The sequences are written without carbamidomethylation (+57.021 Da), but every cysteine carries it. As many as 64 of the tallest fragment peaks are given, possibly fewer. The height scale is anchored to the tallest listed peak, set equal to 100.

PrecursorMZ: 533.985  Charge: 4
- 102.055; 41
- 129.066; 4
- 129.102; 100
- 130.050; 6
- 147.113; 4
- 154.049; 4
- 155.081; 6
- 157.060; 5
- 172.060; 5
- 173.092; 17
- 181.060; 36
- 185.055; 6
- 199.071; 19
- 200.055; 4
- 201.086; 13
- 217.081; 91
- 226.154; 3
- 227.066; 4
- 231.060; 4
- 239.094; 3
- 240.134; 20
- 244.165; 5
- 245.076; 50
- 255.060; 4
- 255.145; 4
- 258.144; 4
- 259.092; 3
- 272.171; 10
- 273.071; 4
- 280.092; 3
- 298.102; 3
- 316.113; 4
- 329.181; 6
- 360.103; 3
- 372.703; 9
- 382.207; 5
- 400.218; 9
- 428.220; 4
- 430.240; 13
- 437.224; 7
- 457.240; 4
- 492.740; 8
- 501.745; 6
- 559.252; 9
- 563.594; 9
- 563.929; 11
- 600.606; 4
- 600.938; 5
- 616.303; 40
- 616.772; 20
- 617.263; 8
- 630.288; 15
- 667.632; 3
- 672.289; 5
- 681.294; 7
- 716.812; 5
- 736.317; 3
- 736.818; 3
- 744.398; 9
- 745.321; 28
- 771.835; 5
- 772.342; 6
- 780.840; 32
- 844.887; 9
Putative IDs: {"DEAEKAGAEDDEEKGEGTPR": "99%"}
Modifications: none | Molecular formula: C84H133N25O40 | Bonds covered: 14 of 19 | Source protein: Zinc finger CCCH domain-containing protein 18 (ZC3H18, Q86VM9) | Protein's organism: Homo sapiens | Precursor neutral mass: 2131.911 Da
Ions assigned:
272.171,y2
430.240,y4
616.303,y6
744.398,y7
372.703,y7(2+)
437.224,y8(2+)
501.745,y9(2+)
616.772,y11(2+)
681.294,y12(2+)
716.812,y13(2+)
745.321,y14(2+)
780.840,y15(2+)
844.887,y16(2+)
563.594,y16(3+)
630.288,y18(3+)
245.076,b2
316.113,b3
772.342,b8
255.145,y2-17
428.220,y8-18(2+)
492.740,y9-18(2+)
672.289,y12-18(2+)
736.317,y14-18(2+)
771.835,y15-18(2+)
227.066,b2-18
298.102,b3-18
217.081,a2
129.066,internal-AG
173.092,internal-EA-28
201.086,internal-EA
231.060,internal-DD
240.134,internal-EK-18
258.144,internal-EK
259.092,internal-EE
329.181,internal-AEK
360.103,internal-EDD
400.218,internal-AEKA
102.055,immonium E
563.929,y16(3+)+i
736.818,y14-18(2+)+i

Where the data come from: Organism(s): Homo sapiens. The sample: method: strong cation exchange fractionation; extract: strong cation exchange peptide fraction; fraction: SCX fraction 3. Fragmented by HCD.